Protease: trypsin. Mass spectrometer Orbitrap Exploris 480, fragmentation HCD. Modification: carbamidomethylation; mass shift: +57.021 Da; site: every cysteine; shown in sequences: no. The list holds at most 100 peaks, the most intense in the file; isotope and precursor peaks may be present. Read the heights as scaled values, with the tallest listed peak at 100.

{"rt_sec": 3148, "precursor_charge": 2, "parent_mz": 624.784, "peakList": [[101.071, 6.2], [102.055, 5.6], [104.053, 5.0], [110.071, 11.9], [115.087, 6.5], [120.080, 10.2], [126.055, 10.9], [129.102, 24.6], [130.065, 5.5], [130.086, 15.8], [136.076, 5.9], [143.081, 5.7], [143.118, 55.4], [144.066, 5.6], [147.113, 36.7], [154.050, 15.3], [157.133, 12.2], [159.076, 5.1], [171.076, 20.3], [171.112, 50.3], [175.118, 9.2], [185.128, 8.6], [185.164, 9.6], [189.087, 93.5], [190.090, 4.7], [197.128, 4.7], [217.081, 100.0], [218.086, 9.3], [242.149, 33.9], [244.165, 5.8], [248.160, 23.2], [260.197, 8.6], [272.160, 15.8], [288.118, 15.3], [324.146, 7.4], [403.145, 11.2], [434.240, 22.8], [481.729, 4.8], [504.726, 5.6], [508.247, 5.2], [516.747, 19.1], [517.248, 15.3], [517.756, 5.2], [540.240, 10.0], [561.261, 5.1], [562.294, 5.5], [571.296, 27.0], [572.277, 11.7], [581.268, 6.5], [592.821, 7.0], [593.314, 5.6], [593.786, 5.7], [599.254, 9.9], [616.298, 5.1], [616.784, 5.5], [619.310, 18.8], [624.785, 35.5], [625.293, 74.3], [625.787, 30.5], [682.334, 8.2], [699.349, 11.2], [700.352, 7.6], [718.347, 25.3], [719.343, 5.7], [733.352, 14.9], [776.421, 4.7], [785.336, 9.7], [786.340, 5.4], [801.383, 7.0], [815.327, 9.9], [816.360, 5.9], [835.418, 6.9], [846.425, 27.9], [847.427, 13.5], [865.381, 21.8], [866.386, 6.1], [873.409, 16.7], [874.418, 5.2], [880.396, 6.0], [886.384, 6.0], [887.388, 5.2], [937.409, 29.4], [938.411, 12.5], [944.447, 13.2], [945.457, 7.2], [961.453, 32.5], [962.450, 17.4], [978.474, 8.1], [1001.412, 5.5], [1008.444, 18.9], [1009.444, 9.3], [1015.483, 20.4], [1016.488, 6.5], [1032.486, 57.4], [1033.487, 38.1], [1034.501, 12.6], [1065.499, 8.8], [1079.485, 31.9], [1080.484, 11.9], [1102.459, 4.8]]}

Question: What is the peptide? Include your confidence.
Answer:
1) SEADFQHWTK, 0.99

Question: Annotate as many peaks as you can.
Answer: Imm-Q (101.071); Imm-E (102.055); Imm-H (110.071); Imm-F (120.080); y1-H2O (129.102); y1-NH3 (130.086); y1 (147.113); a2 (189.087); a2 iso1 (190.090); b2 (217.081); b2 iso1 (218.086); y2 (248.160); b3 (288.118); int. HW (324.146); b4 (403.145); y3 (434.240); y8 2+ (516.747); y8 2+ iso1 (517.248); y4 (571.296); y9 2+ (581.268); prec 2+ (624.785); y5-NH3 (682.334); y5 (699.349); y5 iso1 (700.352); b7 (815.327); y6 (846.425); y6 iso1 (847.427); y7 (961.453); y7 iso1 (962.450); b8 (1001.412); y8 (1032.486); y8 iso1 (1033.487); b9 (1102.459)

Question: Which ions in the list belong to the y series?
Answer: y1, y2, y3, y4, y5, y6, y7, y8 and y9.

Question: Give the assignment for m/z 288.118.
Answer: mz=288.118; ion=b3; description=the first 3 residues (SEA), charge 1+